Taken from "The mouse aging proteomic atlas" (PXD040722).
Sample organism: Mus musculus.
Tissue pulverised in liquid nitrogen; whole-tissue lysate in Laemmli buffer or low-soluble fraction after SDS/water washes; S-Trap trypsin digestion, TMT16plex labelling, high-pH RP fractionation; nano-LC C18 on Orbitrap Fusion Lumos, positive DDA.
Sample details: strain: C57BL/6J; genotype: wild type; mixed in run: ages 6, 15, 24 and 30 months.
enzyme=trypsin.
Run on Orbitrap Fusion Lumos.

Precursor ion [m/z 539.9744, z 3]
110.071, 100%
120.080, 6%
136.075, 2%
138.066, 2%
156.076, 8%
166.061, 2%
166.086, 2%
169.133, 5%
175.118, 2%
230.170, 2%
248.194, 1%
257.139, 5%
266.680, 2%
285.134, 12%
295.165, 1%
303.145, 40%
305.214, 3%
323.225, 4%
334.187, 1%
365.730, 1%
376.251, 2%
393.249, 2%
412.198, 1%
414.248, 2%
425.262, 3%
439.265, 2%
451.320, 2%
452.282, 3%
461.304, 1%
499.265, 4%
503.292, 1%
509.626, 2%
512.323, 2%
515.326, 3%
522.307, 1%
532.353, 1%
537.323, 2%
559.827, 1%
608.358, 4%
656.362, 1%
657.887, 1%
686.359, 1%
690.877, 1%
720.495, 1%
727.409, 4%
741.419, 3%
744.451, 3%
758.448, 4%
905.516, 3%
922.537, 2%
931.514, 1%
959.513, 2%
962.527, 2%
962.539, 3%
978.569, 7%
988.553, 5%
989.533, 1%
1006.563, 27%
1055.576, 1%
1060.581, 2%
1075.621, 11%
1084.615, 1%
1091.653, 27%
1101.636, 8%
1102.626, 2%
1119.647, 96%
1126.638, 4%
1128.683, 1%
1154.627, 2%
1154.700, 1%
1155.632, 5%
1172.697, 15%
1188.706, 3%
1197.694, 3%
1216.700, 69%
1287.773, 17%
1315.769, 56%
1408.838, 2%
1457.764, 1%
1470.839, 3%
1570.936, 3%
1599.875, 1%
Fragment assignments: 166.086 (y1), 303.145 (y2), 499.265 (y4), 376.251 (b1), 532.353 (b2), 266.680 (b2++), 758.448 (b4), 905.516 (b5), 1006.563 (b6), 1119.647 (b7), 1216.700 (b8), 1315.769 (b9), 285.134 (y2-H2O), 515.326 (b2-NH3), 741.419 (b4-NH3), 988.553 (b6-H2O), 989.533 (b6-NH3), 1101.636 (b7-H2O), 1102.626 (b7-NH3), 978.569 (a6), 1091.653 (a7), 1188.706 (a8), 1287.773 (a9), 334.187 (int PVH), 110.071 (immonium H), 120.080 (immonium F), 305.214 (cleaved tag)
Top candidate: (+304.21)-ARPEFTLPVHF
How sure: 99%
Molecular formula: C71[13C]7H117N17[15N]2O18
Calculated monoisotopic mass: 1616.9000 Da
Explained intensity: 78%
Observed mass: 1616.901 Da
Specificity: one end was not made by the enzyme